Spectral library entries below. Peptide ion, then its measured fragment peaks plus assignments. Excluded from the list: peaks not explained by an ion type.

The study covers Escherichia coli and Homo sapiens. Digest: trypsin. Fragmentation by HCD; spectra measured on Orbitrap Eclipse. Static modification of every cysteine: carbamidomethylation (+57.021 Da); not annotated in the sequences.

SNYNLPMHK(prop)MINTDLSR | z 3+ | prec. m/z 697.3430
136.075 100 Y immonium
175.119 32 y1
202.082 25 b2
635.832 17 y10++
705.352 14 y6
749.879 52 y12++
806.419 13 y13++
863.441 16 y14++
944.973 19 y15++
949.476 18 y8
950.482 22 y8 M+1
1133.592 19 y9
Match probability: 90%